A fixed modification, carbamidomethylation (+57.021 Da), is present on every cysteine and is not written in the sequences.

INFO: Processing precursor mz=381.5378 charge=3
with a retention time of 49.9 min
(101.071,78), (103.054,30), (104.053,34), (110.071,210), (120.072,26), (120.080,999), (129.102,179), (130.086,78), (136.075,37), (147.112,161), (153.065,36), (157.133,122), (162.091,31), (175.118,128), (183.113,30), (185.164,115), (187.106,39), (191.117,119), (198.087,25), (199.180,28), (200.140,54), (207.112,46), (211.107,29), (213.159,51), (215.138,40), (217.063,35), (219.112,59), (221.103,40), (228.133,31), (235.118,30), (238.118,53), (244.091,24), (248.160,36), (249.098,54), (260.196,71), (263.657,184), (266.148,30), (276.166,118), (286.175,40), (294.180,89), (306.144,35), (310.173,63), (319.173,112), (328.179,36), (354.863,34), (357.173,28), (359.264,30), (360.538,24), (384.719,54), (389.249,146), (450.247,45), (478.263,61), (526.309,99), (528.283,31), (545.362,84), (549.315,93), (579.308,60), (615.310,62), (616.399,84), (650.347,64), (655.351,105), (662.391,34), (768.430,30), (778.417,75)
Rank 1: M[+15.9949]NIIEHLTR
How sure: 0.99
Modifications: oxidation on M1
Monoisotopic mass: 1141.5914 Da
Intensity explained: 25%
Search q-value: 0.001
Neutral mass: 1141.592 Da
Order not fixed by the main ion series: M1-I3
Assignments: H immonium at 110.071 | y4 2+ at 263.657 | y3 at 389.249 | y1 at 175.118 | y2 at 276.166 | y5-H2O 2+ at 319.173 | y5 at 655.351 | y4 at 526.309 | y6 2+ at 384.719 | y5 2+ at 328.179 | M immonium at 104.053 | y6 at 768.430 | b2-CH4SO at 198.087

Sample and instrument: Proteins were subjected to digestion with trypsin. Fragmentation: HCD; instrument: Q Exactive.